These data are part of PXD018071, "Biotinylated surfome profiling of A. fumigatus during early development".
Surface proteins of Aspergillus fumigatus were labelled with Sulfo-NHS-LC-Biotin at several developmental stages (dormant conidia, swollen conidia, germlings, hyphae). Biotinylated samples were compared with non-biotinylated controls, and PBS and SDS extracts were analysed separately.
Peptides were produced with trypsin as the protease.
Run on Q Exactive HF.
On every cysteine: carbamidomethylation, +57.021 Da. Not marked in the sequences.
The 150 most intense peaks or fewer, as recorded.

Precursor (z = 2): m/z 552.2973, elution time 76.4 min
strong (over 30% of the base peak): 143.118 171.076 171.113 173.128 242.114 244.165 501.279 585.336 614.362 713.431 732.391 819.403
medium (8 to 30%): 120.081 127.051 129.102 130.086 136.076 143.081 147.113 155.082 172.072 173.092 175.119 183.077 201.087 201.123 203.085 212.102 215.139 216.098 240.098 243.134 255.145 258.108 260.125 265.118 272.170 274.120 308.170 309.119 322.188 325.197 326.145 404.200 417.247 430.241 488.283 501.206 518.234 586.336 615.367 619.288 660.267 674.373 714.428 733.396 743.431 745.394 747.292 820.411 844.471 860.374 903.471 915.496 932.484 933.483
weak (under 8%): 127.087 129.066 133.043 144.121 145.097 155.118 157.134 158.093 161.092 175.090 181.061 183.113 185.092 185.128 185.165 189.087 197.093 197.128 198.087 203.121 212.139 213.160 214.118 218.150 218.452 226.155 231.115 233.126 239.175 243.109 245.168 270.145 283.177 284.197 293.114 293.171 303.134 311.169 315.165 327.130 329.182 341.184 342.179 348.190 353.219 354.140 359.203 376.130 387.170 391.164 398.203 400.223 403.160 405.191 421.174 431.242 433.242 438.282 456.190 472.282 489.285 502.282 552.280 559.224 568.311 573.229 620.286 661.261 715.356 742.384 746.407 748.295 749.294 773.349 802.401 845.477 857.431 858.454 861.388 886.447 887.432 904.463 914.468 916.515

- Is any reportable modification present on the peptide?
  No, there is none to report.

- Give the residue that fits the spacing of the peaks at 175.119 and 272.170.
  It works out to 97.051, which fits proline (P) (residue mass 97.053).

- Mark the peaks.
  175.119 = y1 | 272.170 = y2 | 359.203 = y3 | 430.241 = y4 | 501.279 = y5 | 614.362 = y6 | 713.431 = y7 | 844.471 = y8 | 189.087 = b2 | 260.125 = b3 | 391.164 = b4 | 745.394 = b8 | 158.093 = y1-NH3 | 255.145 = y2-NH3 | 342.179 = y3-NH3 | 171.076 = b2-H2O | 242.114 = b3-H2O | 161.092 = a2 | 431.242 = y4 iso1 | 502.282 = y5 iso1 | 615.367 = y6 iso1 | 714.428 = y7 iso1 | 845.477 = y8 iso1

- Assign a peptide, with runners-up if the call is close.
  STAMVLAASPR - 0.99
Apparently also in the isolation window: AVLSLTNCPK, charge 2, m/z 551.80; its peaks: 147.113 = y1 | 171.113 = b2 | 244.165 = y2 | 284.197 = b3 | 619.288 = y5 | 819.403 = y7 | 932.484 = y8